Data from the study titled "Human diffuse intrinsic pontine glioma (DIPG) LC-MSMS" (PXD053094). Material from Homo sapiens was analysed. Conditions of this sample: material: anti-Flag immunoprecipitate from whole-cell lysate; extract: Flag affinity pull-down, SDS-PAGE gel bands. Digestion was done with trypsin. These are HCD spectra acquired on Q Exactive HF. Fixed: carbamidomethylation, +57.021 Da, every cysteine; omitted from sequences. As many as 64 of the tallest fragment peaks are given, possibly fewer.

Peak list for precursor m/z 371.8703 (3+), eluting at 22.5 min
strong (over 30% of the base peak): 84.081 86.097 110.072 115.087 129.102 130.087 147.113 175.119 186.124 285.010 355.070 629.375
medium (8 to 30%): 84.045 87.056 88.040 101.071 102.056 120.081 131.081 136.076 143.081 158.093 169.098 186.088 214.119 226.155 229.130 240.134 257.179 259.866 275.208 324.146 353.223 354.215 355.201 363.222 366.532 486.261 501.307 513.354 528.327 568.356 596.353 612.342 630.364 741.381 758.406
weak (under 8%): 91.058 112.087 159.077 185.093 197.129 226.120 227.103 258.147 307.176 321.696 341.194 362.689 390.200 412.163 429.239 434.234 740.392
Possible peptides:
* AANVQEPEKK: 99%
Formula: C47H80N14O17
Theoretical neutral mass: 1112.5826 Da
Precursor mass error: +5.8 ppm
Bonds covered: 6 of 9
Precursor neutral mass: 1112.589 Da
Stretches of unproven order: Q5-E6, P7-E8
Annotation: {"imm E-H2O": 84.045, "imm K-NH3": 84.081, "imm N": 87.056, "imm Q": 101.071, "imm E": 102.056, "a2": 115.087, "y1-H2O": 129.102, "y1-NH3": 130.087, "b2": 143.081, "y1": 147.113, "a3": 229.130, "y2": 275.208, "y7(2+)": 429.239, "y8(2+)": 486.261, "y4": 501.307, "y5-H2O": 612.342, "y6-H2O": 740.392, "y6-NH3": 741.381, "y6": 758.406}